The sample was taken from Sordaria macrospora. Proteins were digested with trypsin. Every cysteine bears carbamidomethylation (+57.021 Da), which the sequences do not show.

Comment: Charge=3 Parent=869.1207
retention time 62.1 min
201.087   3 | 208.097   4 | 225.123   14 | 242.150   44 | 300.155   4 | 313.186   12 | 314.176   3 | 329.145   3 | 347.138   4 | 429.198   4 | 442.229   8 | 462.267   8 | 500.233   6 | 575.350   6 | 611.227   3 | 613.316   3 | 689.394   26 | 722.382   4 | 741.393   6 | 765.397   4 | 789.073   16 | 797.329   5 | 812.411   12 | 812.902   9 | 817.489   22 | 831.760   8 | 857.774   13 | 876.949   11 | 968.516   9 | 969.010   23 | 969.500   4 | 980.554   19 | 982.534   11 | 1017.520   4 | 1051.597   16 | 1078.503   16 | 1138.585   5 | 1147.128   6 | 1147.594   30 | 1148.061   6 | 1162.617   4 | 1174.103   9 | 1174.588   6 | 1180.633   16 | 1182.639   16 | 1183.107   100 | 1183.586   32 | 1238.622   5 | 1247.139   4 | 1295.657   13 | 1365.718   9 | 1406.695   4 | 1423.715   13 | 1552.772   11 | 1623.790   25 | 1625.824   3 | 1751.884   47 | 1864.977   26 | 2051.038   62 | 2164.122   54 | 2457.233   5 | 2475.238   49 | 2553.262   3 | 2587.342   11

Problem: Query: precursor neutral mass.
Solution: Using (m/z − 1.00728) × 3, the mass is 2604.340 Da.

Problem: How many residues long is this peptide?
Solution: Length: 23 residues.

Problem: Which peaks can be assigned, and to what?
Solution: 462.27 (y4) | 575.35 (y5) | 689.39 (y6) | 817.49 (y7) | 980.55 (y8) | 1051.60 (y9) | 1180.63 (y10) | 1295.66 (y11) | 1423.72 (y12) | 1552.77 (y13) | 1623.79 (y14) | 1751.88 (y15) | 1864.98 (y16) | 968.52 (y17^2) | 2051.04 (y18) | 2164.12 (y19) | 242.15 (b2) | 313.19 (b3) | 442.23 (b4) | 1182.64 (b11) | 1162.62 (y10-H2O) | 1406.70 (y12-NH3) | 1017.52 (y18-NH3^2) | 1174.10 (y21-NH3^2) | 2475.24 (y22-NH3) | 225.12 (b2-NH3) | 201.09 (AE internal) | 300.16 (LDA internal) | 329.15 (QAE internal) | 429.20 (AELD internal)

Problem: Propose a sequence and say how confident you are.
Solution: LQAELDAIKAEQDEAYKNLSSLR [0.99]

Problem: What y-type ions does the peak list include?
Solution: y4, y5, y6, y7, y8, y9, y10, y11, y12, y13, y14, y15, y16, y17, y18 and y19.